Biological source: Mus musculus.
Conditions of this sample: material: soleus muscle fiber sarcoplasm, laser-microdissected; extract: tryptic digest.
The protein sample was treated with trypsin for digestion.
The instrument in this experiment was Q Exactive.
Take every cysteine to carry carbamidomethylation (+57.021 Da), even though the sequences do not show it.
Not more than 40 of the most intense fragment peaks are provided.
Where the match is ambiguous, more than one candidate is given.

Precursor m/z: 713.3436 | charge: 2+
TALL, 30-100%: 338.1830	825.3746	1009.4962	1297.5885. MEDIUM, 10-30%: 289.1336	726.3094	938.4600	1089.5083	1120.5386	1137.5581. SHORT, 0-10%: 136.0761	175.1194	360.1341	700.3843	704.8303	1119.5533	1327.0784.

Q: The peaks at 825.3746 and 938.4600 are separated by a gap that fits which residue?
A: The match is leucine or isoleucine (L/I): gap 113.0854, residue mass 113.0841.

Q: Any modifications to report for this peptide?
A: No reportable modification.

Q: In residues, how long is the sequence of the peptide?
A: Number of residues: 12.

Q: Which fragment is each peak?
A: y1 at 175.12 | y2 at 338.18 | y6 at 726.31 | y7 at 825.37 | y8 at 938.46 | y9 at 1009.50 | y10 at 1137.56 | y11 at 1297.59 | b2 at 289.13 | b6 at 700.38 | y10-H2O at 1119.55 | y10-NH3 at 1120.54 | parent-NH3^2 at 704.83 | int. CQA at 360.13 | Y immonium at 136.08

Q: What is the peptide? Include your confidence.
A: KCQALVSDADYR (very high, 99%)